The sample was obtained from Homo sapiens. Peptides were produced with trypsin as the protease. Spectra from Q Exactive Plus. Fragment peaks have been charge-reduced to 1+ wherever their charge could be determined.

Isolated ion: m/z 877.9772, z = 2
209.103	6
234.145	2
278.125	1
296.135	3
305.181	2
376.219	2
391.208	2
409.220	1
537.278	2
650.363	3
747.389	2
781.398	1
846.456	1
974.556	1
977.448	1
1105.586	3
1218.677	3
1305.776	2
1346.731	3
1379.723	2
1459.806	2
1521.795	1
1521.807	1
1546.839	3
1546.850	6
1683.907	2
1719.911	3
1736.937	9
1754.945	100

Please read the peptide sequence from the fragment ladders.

The precursor sits at m/z 877.9772 with charge 2+, so the neutral mass is 1753.940 Da.

Here is the y series, read from the C-terminus and starting from water plus a proton (19.018):
y2 234.145: +215.127 = maybe K + S; order not shown
y3 305.181: +71.036 = A
y4 376.219: +71.038 = A
y 747.389: +371.170 = a stretch of undetermined residues
y 846.456: +99.067 = V
y 974.556: +128.100 = K
y 1105.586: +131.030 = M
y 1218.677: +113.091 = L/I
y 1346.731: +128.054 = Q
y 1459.806: +113.075 = L/I
y 1546.850: +87.044 = S
y 1683.907: +137.057 = H
Going from the last y ion to the whole peptide (MH+): 71.04 = A

b series read N-terminus first; origin at a proton (1.007):
b2 209.103: +208.096 = maybe A + H; order not shown
b3 296.135: +87.032 = S
b4 409.220: +113.085 = L/I
b5 537.278: +128.058 = Q
b6 650.363: +113.085 = L/I
b7 781.398: +131.035 = M
b 1379.723: +598.325 = a stretch of undetermined residues
b 1521.807: +142.084 = a mass that would fit A + A
(MH+ - H2O) less the final b ion: 215.13 = maybe K + S; order not shown

The steps fix AHSLQLMKV(371.170 Da)AA(215.127 Da), where a mass stands for residues that they leave open. L is written for L/I.

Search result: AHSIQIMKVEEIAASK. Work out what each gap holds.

The gap of 371.170 is EEI, calculated 371.169.
The gap of 215.127 is SK, calculated 215.127.
The peptide's calculated mass is 1753.940 Da.

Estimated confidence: very high, 99%
Ions assigned: y2 at 234.145 | y3 at 305.181 | y4 at 376.219 | y7 at 747.389 | y8 at 846.456 | y9 at 974.556 | y10 at 1105.586 | y11 at 1218.677 | y12 at 1346.731 | y13 at 1459.806 | y14 at 1546.850 | y15 at 1683.907 | b2 at 209.103 | b3 at 296.135 | b4 at 409.220 | b5 at 537.278 | b6 at 650.363 | b7 at 781.398 | b12 at 1379.723 | b14 at 1521.807 | b3-H2O at 278.125 | b4-H2O at 391.208 | parent at 1754.945